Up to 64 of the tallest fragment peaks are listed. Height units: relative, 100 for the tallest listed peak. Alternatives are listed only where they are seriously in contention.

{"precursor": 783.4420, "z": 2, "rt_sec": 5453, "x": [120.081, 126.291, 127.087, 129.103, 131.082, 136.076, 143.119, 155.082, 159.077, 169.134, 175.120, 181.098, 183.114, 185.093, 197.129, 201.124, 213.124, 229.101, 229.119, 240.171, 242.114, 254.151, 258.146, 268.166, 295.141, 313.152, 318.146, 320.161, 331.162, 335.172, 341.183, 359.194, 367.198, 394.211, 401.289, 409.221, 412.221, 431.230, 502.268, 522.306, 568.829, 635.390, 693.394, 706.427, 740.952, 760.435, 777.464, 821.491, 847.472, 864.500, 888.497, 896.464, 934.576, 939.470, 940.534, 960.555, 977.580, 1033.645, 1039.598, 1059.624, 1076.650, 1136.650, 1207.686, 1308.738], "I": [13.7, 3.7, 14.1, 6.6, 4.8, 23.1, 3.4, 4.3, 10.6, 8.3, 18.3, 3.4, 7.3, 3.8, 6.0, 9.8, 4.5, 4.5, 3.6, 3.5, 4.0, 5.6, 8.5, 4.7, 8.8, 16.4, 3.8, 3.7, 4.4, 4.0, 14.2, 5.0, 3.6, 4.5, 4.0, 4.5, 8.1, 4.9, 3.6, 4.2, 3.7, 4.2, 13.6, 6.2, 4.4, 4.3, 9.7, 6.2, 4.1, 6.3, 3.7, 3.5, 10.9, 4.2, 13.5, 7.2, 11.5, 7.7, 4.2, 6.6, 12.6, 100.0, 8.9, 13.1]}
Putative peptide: SAVTAPVYAAILAYR (prob. 0.99)
Theoretical neutral mass: 1564.8613 Da
Precursor mass error: +5.2 ppm
Explained intensity: 57%
Backbone bonds with an ion: 12 of 14
Protein: 5,10-methenyltetrahydromethanopterin hydrogenase (hmd, Q6M0Z1)
Residues: 254-268
Protein's organism: Methanococcus maripaludis
Order not fixed by the main ion series: S1-A2, A13-Y14
What each peak is: [(175.12, "y1"), (409.22, "y3"), (522.31, "y4"), (635.39, "y5"), (706.43, "y6"), (777.46, "y7"), (940.53, "y8"), (1039.60, "y9"), (1136.65, "y10"), (568.83, "y10^2"), (1207.69, "y11"), (1308.74, "y12"), (159.08, "b2"), (258.15, "b3"), (359.19, "b4"), (760.44, "y7-NH3"), (341.18, "b4-H2O"), (412.22, "b5-H2O"), (131.08, "a2"), (169.13, "int PV-CO"), (183.11, "int VT-H2O"), (197.13, "int PV"), (201.12, "int VT"), (268.17, "int APV"), (431.23, "int APVY"), (502.27, "int PVYAA"), (136.08, "Y immonium")]

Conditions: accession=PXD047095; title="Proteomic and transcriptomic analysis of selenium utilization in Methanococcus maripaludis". Organism: Methanococcus maripaludis. Sample details: strain: JJ (DSM 2067); genome: CP026606; material: cells; medium: McSe medium. Enzyme: trypsin. The mass spectrometer used was Q Exactive, with HCD as the fragmentation method.